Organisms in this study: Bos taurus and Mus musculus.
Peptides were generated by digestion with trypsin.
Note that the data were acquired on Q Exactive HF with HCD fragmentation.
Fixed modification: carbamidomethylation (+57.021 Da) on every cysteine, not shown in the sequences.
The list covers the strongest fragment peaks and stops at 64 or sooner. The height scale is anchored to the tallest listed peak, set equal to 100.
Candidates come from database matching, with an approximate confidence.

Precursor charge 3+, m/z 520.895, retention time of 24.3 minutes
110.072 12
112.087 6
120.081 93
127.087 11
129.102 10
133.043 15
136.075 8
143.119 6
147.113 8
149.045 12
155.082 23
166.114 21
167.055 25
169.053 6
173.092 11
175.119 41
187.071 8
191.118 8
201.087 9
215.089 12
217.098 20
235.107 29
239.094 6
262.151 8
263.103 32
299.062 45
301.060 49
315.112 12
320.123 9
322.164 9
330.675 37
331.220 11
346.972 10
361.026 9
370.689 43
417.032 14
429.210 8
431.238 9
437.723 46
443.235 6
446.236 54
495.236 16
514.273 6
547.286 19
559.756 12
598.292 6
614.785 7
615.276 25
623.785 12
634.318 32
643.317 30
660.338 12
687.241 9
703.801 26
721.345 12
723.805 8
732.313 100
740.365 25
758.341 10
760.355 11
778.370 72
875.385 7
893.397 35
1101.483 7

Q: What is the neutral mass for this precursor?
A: Evaluating 3 × (m/z − 1.00728) gives 1559.663 Da.

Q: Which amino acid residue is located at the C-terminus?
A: Residue: arginine (R).

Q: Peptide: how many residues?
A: Peptide length = 13 residues.

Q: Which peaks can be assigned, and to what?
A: immonium R-NH3 112.087 | a2 127.087 | immonium C(cam) 133.043 | b2 155.082 | y2²⁺ 166.114 | y1 175.119 | b3 315.112 | y5-NH3²⁺ 322.164 | y5²⁺ 330.675 | y2 331.220 | y7-NH3²⁺ 429.210 | y7²⁺ 437.723 | y3-NH3 443.235 | y8²⁺ 495.236 | y4-NH3 514.273 | y9²⁺ 559.756 | y10-H2O²⁺ 614.785 | y10-NH3²⁺ 615.276 | y10²⁺ 623.785 | y5-NH3 643.317 | y5 660.338 | b6 687.241 | y11²⁺ 703.801 | y12-NH3²⁺ 723.805 | y12²⁺ 732.313 | y6-NH3 758.341 | y9-NH3 1101.483

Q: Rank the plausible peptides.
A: PGCQEDVDEAERR
Confidence in the match: 99%

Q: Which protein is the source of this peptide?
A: Sodium/potassium/calcium exchanger 1 (Slc24a1, Q91WD8, Mus musculus), residues 707 to 719.

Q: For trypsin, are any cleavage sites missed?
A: The number of missed sites is 1: after R12.

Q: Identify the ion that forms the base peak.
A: The ion observed at m/z 732.313 is y12²⁺. It represents the last 12 residues (GCQEDVDEAERR), charge 2+.